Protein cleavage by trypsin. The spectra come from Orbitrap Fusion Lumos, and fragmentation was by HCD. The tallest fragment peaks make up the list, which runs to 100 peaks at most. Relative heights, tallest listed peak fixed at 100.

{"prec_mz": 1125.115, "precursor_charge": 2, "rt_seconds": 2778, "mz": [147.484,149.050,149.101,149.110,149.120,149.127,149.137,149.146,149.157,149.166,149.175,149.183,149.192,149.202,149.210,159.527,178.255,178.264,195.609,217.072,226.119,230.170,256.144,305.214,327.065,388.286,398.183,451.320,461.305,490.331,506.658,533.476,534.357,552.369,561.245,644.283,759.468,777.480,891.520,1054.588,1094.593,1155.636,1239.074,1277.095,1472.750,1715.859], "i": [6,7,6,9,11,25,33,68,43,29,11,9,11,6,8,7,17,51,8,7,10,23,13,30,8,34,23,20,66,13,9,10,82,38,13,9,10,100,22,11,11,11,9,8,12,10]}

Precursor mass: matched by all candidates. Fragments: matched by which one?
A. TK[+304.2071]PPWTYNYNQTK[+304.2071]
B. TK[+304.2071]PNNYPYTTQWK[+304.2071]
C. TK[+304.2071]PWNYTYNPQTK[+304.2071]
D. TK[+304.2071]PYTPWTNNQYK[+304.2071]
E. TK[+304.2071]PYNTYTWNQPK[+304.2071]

Answer: C
Number of matched b and y ions: 4 for A, 3 for B, 10 for C, 3 for D and 3 for E.

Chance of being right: 99%
Peak annotations: whole tag 305.214 | int. PWN 398.183 | y1 451.320 | b2 534.357 | y2 552.369 | int. PWNY 561.245 | y4-H2O 759.468 | y4 777.480 | y5 891.520 | y6 1054.588 | b6 1094.593 | y7 1155.636 | b9 1472.750 | y11 1715.859